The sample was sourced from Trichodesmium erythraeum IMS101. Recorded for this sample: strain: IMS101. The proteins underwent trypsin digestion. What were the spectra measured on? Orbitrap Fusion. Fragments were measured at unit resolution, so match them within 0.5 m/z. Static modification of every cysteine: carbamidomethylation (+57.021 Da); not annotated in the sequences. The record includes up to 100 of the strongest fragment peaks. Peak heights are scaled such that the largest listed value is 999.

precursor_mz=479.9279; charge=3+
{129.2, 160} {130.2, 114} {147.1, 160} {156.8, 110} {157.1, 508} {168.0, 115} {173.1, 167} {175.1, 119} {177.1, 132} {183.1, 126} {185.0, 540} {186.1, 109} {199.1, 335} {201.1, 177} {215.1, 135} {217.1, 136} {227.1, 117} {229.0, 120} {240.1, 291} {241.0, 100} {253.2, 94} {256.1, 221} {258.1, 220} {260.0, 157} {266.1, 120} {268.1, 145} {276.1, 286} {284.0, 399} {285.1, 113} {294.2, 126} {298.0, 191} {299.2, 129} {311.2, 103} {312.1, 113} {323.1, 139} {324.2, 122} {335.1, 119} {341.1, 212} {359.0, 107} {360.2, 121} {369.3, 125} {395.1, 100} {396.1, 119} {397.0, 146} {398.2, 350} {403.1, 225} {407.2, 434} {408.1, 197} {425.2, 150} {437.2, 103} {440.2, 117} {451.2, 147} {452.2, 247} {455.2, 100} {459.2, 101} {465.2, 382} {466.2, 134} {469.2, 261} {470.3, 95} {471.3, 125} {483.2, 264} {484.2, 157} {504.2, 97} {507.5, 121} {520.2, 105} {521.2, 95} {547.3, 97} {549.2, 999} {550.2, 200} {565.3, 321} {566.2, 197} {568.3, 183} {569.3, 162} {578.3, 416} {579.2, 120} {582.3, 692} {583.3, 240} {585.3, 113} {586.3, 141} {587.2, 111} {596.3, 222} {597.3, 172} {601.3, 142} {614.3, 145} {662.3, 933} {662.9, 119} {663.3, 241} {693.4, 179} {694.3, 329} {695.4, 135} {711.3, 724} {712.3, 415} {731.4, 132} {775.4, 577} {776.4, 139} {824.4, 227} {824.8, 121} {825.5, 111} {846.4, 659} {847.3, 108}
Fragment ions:
- 147.1: y(1)+ +K
- 284.0: y(2)+ +H
- 398.2: y(3)+ +N
- 469.2: y(4)+ +A
- 582.3: y(5)+ +L
- 711.3: y(6)+ +E
- 824.4: y(7)+ +I
- 614.3: b(6)+
- 578.3: b(11)++
- 266.1: y(2)-H2O+
- 451.2: y(4)-H2O+
- 452.2: y(4)-NH3+
- 168.0: b(2)-H2O+
- 396.1: b(4)-H2O+
- 483.2: b(5)-H2O+
- 470.3: y(4)+ isotope
- 583.3: y(5)+ isotope
- 712.3: y(6)+ isotope
Likeliest peptide: QGVESLIELANHK
Estimated probability: 99%
PTMs: none | Molecular formula: C62H104N18O21 | Precursor error: -0.3 ppm | Explained intensity: 24% | Protein match: Protein serine/threonine phosphatase (Tery_1950, Q113X1) | Observed mass: 1436.762 Da | Order not shown by the fragments: Q1-L6